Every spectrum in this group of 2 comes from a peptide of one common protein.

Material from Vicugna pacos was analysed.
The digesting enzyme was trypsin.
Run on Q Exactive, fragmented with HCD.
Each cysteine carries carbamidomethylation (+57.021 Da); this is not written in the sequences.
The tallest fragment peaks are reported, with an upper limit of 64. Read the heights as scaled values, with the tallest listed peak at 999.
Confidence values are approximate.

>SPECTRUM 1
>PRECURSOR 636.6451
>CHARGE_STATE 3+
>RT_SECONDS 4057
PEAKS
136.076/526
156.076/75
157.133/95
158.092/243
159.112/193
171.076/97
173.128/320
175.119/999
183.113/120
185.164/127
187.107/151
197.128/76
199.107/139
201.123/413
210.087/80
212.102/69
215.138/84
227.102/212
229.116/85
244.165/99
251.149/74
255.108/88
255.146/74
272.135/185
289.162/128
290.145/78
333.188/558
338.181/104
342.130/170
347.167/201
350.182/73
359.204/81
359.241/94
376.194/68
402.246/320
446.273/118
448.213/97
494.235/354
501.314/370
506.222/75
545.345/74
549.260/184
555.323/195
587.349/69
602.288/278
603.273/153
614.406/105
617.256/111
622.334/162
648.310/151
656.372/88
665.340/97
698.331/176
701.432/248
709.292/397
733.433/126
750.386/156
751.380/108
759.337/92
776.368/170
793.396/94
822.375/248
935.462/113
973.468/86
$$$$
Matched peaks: 158.092 = y1-NH3, 175.119 = y1, 201.123 = a2, 229.116 = b2, 333.188 = y3, 342.130 = int(PEN[Deamidated]), 448.213 = y4, 549.260 = y5, 617.256 = int(PEN[Deamidated]FQ), 698.331 = b6, 709.292 = y6, 776.368 = y13 2+, 822.375 = y7, 935.462 = y8, 973.468 = b8
Rank 1: DLKPEN[Deamidated]FQLLCTDGTR
Reliability: 90%
Alternatives: DLKPENFQ[Deamidated]LLCTDGTR (confidence 5%)
Localization is not certain.

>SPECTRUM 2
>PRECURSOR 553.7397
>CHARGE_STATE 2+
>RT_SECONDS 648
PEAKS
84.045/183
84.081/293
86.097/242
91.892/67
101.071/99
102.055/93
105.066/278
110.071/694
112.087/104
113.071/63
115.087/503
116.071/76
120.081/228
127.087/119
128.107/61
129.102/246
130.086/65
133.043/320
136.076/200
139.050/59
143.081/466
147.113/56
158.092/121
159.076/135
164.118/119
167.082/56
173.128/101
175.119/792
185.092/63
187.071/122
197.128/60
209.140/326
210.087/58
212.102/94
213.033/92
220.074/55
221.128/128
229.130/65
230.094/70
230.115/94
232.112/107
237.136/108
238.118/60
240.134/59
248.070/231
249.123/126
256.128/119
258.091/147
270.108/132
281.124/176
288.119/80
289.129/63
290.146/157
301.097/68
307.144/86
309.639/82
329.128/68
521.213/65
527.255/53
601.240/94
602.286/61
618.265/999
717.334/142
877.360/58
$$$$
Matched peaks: 112.087 = imm R-NH3, 115.087 = a2, 133.043 = imm C(cam), 143.081 = b2, 158.092 = y1-NH3, 175.119 = y1, 212.102 = b3-H2O, 230.115 = b3, 290.146 = y2, 309.639 = y5 2+, 329.128 = int(PCA), 521.213 = y4, 601.240 = y5-NH3, 618.265 = y5, 717.334 = y6, 877.360 = y7
Rank 1: AASCVPCADR
Reliability: 99%
Alternatives: -

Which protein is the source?
Serotransferrin (LOC102544452, A0ABM5CQ71).

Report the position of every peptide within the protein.
AASCVPCADR (173-182), DLKPENFQLLCTDGTR (581-596).

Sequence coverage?
Of 707 residues, they cover 26 (4%).